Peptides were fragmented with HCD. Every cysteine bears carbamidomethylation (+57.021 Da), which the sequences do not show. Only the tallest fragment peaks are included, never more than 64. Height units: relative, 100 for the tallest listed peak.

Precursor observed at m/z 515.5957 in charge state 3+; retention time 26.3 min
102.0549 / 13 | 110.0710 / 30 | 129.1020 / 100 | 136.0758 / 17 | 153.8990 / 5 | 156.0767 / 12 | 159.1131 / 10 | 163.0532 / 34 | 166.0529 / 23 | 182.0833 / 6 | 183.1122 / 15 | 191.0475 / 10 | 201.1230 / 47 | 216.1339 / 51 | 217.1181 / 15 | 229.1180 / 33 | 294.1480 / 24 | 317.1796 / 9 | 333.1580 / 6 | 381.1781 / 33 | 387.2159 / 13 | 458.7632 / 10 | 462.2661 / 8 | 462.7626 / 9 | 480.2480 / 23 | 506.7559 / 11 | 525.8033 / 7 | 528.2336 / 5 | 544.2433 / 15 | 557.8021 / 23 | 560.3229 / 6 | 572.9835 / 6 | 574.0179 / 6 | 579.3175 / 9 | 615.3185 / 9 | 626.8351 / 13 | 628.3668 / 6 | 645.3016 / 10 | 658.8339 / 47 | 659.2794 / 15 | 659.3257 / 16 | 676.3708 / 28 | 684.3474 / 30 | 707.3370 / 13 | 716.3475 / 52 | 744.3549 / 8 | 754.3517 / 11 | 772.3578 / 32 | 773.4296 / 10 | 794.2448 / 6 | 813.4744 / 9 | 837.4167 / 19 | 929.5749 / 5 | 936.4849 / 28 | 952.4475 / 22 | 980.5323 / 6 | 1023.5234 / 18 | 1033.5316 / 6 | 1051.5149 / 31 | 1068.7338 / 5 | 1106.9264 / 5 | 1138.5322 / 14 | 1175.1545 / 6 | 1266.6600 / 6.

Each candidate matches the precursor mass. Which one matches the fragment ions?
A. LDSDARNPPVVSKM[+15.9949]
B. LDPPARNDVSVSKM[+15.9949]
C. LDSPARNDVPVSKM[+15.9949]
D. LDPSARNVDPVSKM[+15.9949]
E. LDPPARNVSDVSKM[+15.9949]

A. Counting the matched b and y ions gives 13 for A, 8 for B, 9 for C, 7 for D and 8 for E.

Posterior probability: 99%
Matched peaks: 716.3475 y13++, 658.8339 y12++, 201.1230 a2, 229.1180 b2, 381.1781 y3, 772.3578 b7, 684.3474 y13-CH4SO++, 676.3708 y6, 294.1480 y2, 166.0529 y1, 557.8021 y10++, 480.2480 y4, 387.2159 y7++, 626.8351 y12-CH4SO++, 707.3370 y13-H2O++, 102.0549 y1-CH4SO, 754.3517 b7-H2O, 579.3175 y5, 317.1796 y3-CH4SO, 615.3185 y11++, 525.8033 y10-CH4SO++